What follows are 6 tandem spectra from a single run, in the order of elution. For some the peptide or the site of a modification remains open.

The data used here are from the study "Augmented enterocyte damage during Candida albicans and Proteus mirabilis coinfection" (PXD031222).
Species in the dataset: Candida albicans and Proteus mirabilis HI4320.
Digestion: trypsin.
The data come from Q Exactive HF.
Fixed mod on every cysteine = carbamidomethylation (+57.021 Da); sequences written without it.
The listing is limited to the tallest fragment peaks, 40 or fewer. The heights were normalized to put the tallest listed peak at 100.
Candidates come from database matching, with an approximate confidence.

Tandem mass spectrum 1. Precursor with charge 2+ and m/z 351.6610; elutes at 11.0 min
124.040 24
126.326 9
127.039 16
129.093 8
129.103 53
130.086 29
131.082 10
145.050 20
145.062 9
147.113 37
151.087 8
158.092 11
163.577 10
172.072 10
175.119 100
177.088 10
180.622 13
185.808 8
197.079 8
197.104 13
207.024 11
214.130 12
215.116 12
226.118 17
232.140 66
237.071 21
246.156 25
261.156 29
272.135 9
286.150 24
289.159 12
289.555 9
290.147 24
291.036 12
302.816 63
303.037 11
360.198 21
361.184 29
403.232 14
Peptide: no peptide assigned

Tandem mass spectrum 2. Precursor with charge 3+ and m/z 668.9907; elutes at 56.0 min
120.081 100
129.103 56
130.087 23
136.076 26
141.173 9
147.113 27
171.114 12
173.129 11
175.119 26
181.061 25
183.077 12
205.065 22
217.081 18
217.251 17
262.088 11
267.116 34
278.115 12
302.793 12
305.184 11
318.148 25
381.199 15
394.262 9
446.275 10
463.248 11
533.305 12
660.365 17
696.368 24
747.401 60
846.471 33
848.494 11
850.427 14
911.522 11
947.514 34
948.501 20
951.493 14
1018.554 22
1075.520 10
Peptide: unassigned
Seems to contain ions of: IGM(ox)ATVSGVEISR (2+), giving b2 171.114, y1 175.119, b3 318.148, y6 660.365, y7 747.401, y8 846.471, y9 947.514, y10 1018.554

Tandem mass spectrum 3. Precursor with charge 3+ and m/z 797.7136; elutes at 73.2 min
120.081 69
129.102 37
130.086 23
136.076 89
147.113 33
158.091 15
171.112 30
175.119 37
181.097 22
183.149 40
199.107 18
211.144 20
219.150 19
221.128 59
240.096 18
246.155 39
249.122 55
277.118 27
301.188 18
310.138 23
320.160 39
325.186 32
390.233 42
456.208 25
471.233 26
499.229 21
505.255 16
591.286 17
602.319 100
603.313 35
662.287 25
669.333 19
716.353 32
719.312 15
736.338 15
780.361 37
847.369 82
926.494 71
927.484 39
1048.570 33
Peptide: no reliable match

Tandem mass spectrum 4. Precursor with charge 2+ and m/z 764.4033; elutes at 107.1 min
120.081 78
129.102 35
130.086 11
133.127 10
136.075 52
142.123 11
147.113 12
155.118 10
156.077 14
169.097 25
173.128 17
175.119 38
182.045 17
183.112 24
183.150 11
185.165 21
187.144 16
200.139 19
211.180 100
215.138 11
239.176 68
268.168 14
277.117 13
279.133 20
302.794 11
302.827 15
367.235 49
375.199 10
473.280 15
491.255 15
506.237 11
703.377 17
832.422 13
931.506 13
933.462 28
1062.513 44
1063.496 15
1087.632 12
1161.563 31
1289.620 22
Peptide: no reliable match

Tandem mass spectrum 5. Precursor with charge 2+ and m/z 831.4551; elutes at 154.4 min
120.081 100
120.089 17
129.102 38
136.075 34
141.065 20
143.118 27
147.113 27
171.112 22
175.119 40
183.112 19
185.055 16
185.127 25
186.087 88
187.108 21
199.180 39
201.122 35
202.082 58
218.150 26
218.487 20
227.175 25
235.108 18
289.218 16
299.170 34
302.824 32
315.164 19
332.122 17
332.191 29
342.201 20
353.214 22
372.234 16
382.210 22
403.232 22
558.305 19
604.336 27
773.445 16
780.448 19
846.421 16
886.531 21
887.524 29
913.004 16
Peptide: unknown

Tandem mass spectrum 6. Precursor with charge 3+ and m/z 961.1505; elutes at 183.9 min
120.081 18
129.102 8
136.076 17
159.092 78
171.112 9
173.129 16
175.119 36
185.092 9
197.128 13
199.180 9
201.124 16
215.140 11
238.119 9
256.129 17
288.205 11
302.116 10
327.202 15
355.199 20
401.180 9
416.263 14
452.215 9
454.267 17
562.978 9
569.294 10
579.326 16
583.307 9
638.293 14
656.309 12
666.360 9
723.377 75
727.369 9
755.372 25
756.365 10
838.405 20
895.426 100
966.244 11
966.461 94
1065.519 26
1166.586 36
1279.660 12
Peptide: no reliable match